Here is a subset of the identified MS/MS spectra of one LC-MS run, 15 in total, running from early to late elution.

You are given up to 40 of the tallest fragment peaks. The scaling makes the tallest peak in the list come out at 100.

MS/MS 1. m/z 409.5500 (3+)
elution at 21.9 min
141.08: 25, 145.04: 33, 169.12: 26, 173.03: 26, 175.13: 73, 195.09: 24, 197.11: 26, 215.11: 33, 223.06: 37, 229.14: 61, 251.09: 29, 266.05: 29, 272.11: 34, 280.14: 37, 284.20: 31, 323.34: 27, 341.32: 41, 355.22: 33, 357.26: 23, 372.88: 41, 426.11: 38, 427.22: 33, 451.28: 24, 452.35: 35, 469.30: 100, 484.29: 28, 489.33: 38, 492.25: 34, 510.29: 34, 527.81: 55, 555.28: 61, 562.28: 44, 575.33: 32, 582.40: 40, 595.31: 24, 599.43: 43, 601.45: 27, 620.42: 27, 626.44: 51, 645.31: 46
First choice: ATAHYTIQGHK, probability 99%
Chemical formula: C54H83N17O16; Calculated monoisotopic mass: 1225.6204 Da; Cleavages seen: 6 of 10; Protein match: Voltage-dependent anion-selective channel, putative (CGC20_37120, A0A3S5H503)
Annotation:
145.04	a2
173.03	b2
195.09	y5+++
284.20	y2
323.34	b6++
341.32	y3
451.28	y4-H2O
469.30	y4
492.25	y8++
527.81	y9++
582.40	y5
645.31	b6

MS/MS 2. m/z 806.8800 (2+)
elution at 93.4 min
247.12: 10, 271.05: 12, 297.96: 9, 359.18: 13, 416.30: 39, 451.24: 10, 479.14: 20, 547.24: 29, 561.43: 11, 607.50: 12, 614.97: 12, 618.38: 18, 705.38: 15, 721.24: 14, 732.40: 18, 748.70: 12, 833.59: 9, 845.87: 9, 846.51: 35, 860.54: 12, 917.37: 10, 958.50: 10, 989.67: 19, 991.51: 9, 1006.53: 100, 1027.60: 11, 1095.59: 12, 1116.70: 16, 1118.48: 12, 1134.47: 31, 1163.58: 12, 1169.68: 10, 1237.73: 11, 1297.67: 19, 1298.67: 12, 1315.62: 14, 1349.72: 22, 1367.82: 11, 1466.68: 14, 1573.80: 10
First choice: VSEYQC(+57.02)NNAMGLVK, probability 99%
Chemical formula: C67H109N19O23S2; Calculated monoisotopic mass: 1611.7385 Da; Cleavages seen: 10 of 13
Annotation:
359.18	y3
416.30	y4
451.24	a4
479.14	b4
547.24	y5
618.38	y6
732.40	y7
846.51	y8
1006.53	y9
1134.47	y10
1297.67	y11
1298.67	y11 iso1
1466.68	b13

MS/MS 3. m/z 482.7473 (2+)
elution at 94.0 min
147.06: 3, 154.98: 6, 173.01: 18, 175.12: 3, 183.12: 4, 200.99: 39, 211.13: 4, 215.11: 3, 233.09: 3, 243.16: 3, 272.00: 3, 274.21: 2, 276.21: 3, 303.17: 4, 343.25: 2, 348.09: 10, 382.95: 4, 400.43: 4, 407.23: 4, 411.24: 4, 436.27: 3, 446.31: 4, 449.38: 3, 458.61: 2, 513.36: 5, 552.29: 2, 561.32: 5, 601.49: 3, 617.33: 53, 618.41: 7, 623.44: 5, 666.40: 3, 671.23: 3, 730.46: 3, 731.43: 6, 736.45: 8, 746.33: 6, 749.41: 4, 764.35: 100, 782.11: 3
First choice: AEFPIMEK, probability 98%
Chemical formula: C44H69N9O13S; Calculated monoisotopic mass: 963.4736 Da; Cleavages seen: 5 of 7
Annotation:
147.06	y1
173.01	a2
183.12	b2-H2O
200.99	b2
276.21	y2
348.09	b3
407.23	y3
617.33	y5
618.41	y5 iso1
671.23	b6-H2O
746.33	y6-H2O
764.35	y6

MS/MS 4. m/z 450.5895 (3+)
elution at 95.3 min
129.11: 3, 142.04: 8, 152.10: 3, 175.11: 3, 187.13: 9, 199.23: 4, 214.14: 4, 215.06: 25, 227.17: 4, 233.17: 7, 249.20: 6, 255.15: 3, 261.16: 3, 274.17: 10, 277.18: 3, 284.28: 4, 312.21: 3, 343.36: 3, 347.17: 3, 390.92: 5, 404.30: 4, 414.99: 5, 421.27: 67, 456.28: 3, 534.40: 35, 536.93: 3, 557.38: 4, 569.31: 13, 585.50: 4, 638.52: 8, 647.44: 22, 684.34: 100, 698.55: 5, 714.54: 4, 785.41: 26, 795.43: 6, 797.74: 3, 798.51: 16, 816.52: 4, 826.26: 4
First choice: EKDTTQLIFVR, probability 99%
Chemical formula: C60H100N16O19; Calculated monoisotopic mass: 1348.7351 Da; Cleavages seen: 6 of 10; Protein match: Hypothetical_protein_conserved (CGC20_37080, A0A3S5H506)
Annotation:
175.11	y1
187.13	b3++
274.17	y2
404.30	y3-NH3
421.27	y3
534.40	y4
647.44	y5
798.51	b7-H2O
816.52	b7

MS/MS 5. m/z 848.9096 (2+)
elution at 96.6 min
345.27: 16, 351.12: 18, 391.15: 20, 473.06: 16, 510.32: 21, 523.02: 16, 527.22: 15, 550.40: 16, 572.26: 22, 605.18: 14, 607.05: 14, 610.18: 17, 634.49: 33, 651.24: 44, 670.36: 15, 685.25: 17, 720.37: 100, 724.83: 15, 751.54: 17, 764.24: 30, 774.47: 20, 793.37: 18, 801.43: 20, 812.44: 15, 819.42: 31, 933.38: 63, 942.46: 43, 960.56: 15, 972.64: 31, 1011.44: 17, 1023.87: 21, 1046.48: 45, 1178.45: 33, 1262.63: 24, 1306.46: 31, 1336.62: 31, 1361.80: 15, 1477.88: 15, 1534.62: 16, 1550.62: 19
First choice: GTYNSQLNVDEDTLK, probability 99%
Chemical formula: C71H113N19O29; Calculated monoisotopic mass: 1695.7952 Da; Cleavages seen: 7 of 14
Annotation:
605.18	y5
651.24	b6
720.37	y6
764.24	b7
801.43	y7-H2O
819.42	y7
933.38	y8
1046.48	y9
1336.62	b12
1550.62	b14

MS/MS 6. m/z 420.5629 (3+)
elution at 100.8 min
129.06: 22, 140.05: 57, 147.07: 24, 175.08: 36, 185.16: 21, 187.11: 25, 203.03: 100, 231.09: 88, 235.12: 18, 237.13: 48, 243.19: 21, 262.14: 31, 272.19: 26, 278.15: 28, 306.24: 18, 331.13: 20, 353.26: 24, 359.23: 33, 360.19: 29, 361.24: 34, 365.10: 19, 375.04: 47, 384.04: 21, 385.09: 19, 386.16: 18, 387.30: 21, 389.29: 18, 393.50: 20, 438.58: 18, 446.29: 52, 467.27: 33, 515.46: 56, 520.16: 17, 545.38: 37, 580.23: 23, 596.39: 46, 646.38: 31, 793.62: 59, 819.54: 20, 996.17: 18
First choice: TEVHFTVDALK, probability 99%
Chemical formula: C57H90N14O18; Calculated monoisotopic mass: 1258.6558 Da; Cleavages seen: 8 of 10
Annotation:
129.06	y1-H2O
147.07	y1
203.03	a2
231.09	b2
243.19	y2-NH3
331.13	y3
387.30	y10+++
446.29	y4
467.27	b4
515.46	y9++
545.38	y5
580.23	y10++
646.38	y6
793.62	y7

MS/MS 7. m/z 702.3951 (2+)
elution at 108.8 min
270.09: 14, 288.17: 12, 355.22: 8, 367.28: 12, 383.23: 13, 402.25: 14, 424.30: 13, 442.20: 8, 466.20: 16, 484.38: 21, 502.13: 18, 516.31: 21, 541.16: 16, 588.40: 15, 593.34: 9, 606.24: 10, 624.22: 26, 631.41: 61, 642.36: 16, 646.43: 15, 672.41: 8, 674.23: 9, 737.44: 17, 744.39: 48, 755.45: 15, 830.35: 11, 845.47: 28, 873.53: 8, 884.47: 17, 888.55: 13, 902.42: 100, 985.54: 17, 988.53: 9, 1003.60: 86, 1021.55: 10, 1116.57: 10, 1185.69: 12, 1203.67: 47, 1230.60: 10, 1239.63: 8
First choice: TVSLTGTIDNGVVK, probability 99%
Chemical formula: C60H106N16O22; Calculated monoisotopic mass: 1402.7668 Da; Cleavages seen: 9 of 13
Annotation:
270.09	b3-H2O
288.17	b3
383.23	b4-H2O
402.25	y4
484.38	b5-H2O
516.31	y5
631.41	y6
642.36	b7-H2O
744.39	y7
755.45	b8-H2O
845.47	y8
884.47	y9-H2O
888.55	b9
902.42	y9
985.54	y10-H2O or b10-NH3
1003.60	y10
1116.57	y11
1185.69	y12-H2O
1203.67	y12
1239.63	b13-H2O

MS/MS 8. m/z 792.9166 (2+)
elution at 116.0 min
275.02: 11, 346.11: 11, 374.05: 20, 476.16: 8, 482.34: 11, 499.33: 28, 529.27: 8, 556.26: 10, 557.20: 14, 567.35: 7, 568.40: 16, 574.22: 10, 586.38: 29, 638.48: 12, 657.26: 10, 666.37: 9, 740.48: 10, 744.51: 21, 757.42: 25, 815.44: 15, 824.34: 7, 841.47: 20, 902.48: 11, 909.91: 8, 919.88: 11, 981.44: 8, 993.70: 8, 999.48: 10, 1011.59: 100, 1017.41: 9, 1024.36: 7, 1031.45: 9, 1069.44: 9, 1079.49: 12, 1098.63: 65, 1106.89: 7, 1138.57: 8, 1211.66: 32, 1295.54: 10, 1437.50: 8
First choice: C(+57.02)NVLSPVASASPLNR, probability 99%
Chemical formula: C66H113N21O22S; Calculated monoisotopic mass: 1583.8090 Da; Cleavages seen: 9 of 14
Annotation:
275.02	b2
346.11	a3
374.05	b3
482.34	y4-NH3
499.33	y4
556.26	b5-H2O
557.20	b5-NH3
568.40	y5-H2O
574.22	b5
586.38	y5
657.26	y6
744.51	y7
815.44	y8
824.34	b8-NH3
841.47	b8
981.44	b10-H2O
999.48	b10
1011.59	y10
1069.44	b11-NH3
1098.63	y11
1211.66	y12

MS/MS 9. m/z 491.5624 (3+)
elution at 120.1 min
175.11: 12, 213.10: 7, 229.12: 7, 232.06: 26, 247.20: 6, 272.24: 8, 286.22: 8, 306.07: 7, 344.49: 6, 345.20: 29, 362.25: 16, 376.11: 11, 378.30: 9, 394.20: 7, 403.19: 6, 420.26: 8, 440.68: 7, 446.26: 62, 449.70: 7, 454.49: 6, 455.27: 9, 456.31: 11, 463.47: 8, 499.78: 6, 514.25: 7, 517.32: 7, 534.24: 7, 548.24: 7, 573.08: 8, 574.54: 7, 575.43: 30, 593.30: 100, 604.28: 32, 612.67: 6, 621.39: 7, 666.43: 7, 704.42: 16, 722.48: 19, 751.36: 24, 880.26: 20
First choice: DRGDC(+57.02)FEFTLGR, probability 99%
Chemical formula: C62H93N19O21S; Calculated monoisotopic mass: 1471.6514 Da; Cleavages seen: 9 of 11; Protein match: peptidylprolyl isomerase (CGC20_8565, A0A504X156)
Annotation:
175.11	y1
232.06	y2
272.24	b2
345.20	y3
376.11	b6++
440.68	b7++
446.26	y4
514.25	b8++
573.08	y9++
575.43	y5-H2O
593.30	y5
604.28	b5
621.39	b10++
704.42	y6-H2O
722.48	y6
751.36	b6
880.26	b7

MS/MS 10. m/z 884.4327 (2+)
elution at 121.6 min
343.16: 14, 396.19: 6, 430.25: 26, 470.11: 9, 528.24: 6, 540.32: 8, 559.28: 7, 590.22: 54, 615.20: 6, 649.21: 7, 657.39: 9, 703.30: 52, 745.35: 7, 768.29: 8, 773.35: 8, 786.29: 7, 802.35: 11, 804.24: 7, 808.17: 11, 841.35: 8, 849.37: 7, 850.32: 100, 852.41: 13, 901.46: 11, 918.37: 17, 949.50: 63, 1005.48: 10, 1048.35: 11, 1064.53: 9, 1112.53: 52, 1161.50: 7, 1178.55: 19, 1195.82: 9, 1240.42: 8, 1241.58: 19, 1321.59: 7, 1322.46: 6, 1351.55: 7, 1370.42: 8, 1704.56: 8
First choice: AVDNQQYVFLC(+57.02)SPAR, probability 99%
Chemical formula: C77H118N22O24S; Calculated monoisotopic mass: 1766.8410 Da; Cleavages seen: 9 of 14
Annotation:
343.16	y3
430.25	y4
528.24	b5
590.22	y5
703.30	y6
802.35	b7-NH3
849.37	y14++
850.32	y7
901.46	b8-NH3
918.37	b8
949.50	y8
1048.35	b9-NH3
1112.53	y9
1161.50	b10-NH3
1178.55	b10
1321.59	b11-NH3
1322.46	b11-NH3 iso1
1351.55	y11-NH3

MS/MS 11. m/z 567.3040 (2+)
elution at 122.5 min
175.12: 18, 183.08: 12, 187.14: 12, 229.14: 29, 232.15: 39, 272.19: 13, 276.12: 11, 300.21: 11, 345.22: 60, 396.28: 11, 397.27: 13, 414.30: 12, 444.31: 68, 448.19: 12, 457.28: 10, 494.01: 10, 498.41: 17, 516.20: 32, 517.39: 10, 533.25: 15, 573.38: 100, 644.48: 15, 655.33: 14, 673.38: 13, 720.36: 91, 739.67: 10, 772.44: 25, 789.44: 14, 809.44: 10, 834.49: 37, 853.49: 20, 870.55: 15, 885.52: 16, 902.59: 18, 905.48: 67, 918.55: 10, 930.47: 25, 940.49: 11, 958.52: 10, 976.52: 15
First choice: LDANFEVLGR, probability 99%
Chemical formula: C50H80N14O16; Calculated monoisotopic mass: 1132.5877 Da; Cleavages seen: 8 of 9
Annotation:
175.12	y1
229.14	b2
232.15	y2
272.19	a3
300.21	b3
345.22	y3
396.28	b4-H2O
397.27	b4-NH3
414.30	b4
444.31	y4
533.25	a5
573.38	y5
673.38	b6-NH3
720.36	y6
772.44	b7-NH3
789.44	b7
834.49	y7
885.52	b8-NH3
902.59	b8
905.48	y8

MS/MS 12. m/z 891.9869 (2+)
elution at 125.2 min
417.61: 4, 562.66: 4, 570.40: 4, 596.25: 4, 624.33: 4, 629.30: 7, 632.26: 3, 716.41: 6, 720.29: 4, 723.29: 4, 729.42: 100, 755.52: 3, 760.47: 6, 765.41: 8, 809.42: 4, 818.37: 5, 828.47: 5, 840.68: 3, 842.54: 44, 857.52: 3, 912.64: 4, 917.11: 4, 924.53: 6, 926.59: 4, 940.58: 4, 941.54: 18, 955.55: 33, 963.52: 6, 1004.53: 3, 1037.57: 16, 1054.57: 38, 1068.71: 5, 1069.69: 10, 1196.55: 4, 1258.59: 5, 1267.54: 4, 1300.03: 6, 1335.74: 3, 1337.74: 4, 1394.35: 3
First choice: VAANAC(+57.02)QIIIPQSELR, probability 90%
Chemical formula: C76H131N23O24S; Calculated monoisotopic mass: 1781.9458 Da; Cleavages seen: 5 of 15
Annotation:
570.40	b6-NH3
632.26	y5
729.42	y6
828.47	b8
842.54	y7
924.53	b9-NH3
941.54	b9
955.55	y8
1037.57	b10-NH3
1054.57	b10
1068.71	y9

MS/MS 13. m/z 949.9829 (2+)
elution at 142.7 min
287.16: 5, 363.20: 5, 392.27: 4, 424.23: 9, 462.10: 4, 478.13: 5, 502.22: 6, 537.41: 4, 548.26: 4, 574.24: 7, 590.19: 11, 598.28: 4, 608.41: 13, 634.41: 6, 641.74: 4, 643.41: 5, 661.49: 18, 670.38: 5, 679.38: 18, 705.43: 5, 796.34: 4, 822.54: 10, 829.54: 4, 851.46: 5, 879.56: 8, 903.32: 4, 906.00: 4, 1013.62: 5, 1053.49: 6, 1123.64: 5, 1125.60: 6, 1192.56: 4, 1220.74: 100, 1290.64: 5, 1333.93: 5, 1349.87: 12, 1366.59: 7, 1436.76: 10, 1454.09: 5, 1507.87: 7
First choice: YDIASEPTAETLALNYK, probability 99%
Chemical formula: C85H131N19O30; Calculated monoisotopic mass: 1897.9309 Da; Cleavages seen: 9 of 16
Annotation:
392.27	b3
424.23	y3
537.41	y4
608.41	y5
661.49	b6-H2O
679.38	b6
822.54	y7
1123.64	y10
1220.74	y11
1349.87	y12
1436.76	y13
1507.87	y14

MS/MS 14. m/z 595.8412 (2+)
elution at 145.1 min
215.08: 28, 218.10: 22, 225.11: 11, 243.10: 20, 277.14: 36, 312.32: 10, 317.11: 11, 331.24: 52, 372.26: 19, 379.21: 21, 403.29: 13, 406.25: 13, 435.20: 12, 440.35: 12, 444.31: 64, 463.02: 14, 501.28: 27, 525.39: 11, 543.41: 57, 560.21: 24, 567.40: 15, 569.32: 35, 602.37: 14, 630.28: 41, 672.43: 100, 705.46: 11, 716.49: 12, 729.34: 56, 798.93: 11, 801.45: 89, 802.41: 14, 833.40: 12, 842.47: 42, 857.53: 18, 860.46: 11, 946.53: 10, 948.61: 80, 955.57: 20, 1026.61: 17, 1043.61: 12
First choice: EIFEEVILAK, probability 99%
Chemical formula: C56H91N11O17; Calculated monoisotopic mass: 1189.6594 Da; Cleavages seen: 7 of 9
Annotation:
215.08	a2
218.10	y2
225.11	b2-H2O
243.10	b2
331.24	y3
372.26	b3-H2O
444.31	y4
501.28	b4-H2O
525.39	y5-H2O
543.41	y5
630.28	b5-H2O
672.43	y6
729.34	b6-H2O
801.45	y7
802.41	y7 iso1
842.47	b7-H2O
860.46	b7
948.61	y8
955.57	b8-H2O
1026.61	b9-H2O
1043.61	y9-H2O

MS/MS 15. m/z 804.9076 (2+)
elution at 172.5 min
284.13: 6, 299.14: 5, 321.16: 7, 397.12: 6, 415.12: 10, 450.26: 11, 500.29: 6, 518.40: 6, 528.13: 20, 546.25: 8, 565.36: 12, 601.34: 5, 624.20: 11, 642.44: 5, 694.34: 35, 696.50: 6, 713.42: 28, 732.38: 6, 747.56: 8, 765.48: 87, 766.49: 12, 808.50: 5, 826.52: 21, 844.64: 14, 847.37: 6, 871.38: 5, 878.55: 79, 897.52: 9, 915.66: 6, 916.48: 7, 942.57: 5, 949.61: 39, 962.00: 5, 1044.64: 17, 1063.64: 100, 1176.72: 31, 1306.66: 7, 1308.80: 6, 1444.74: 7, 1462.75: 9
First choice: EATMINAIAEDFGVK, probability 99%
Chemical formula: C70H113N17O24S; Calculated monoisotopic mass: 1607.7865 Da; Cleavages seen: 10 of 14
Annotation:
284.13	b3-H2O
415.12	b4-H2O
450.26	y4
518.40	a5
546.25	b5
565.36	y5
642.44	b6-H2O
694.34	y6
713.42	b7-H2O
747.56	y7-H2O
765.48	y7
766.49	y7 iso1
826.52	b8-H2O
844.64	b8
878.55	y8
897.52	b9-H2O
915.66	b9
949.61	y9
1044.64	b10
1063.64	y10
1176.72	y11
1306.66	b12
1444.74	b14-H2O
1462.75	b14

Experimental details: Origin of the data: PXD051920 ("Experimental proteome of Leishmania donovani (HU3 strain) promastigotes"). Derived from Leishmania donovani. Recorded for this sample: strain: HU3; material: promastigote cells; time: mid-logarithmic growth phase; medium: RPMI with 10% fetal bovine serum and hemin. The protein sample was treated with trypsin for digestion. Mass spectrometer used: LTQ Orbitrap Velos. Fragment tolerance: 0.5 m/z.